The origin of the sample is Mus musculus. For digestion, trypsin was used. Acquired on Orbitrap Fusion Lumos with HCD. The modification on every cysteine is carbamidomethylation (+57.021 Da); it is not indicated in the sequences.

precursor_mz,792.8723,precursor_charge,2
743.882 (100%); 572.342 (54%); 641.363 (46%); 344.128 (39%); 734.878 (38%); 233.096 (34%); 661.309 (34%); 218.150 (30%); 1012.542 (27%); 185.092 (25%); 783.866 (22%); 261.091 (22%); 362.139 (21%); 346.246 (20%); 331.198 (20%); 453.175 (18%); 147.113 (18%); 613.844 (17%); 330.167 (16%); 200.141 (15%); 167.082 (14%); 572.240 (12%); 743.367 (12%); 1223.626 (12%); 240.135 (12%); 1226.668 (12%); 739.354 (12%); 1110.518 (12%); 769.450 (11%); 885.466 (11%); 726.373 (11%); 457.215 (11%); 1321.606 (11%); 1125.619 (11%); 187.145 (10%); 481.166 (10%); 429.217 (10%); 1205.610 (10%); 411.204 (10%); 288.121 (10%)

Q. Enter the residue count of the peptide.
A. 13 residues long.

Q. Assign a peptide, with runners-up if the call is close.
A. EMTLDQKS[Phospho]PEKAK
Assignment confidence: very strong, 99%
Competing matches: none

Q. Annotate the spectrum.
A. 147.11 is y(1); 200.14 is y(2)-H2O; 218.15 is y(2); 233.10 is a(2); 261.09 is b(2); 330.17 is int(TLD); 344.13 is b(3)-H2O; 346.25 is y(3); 362.14 is b(3); 457.22 is b(4)-H2O; 572.24 is b(5)-H2O; 572.34 is y(5); 613.84 is y(11)-H3PO4^2; 641.36 is y(6)-H3PO4; 743.88 is parent-H3PO4^2; 783.87 is parent-H2O^2; 1012.54 is y(9)-H3PO4; 1110.52 is y(9); 1125.62 is y(10)-H3PO4; 1226.67 is y(11)-H3PO4

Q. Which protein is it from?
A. Microtubule-associated protein 1A (Map1a, Q9QYR6), residues 1573 to 1585.

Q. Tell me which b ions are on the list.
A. b2 and b3.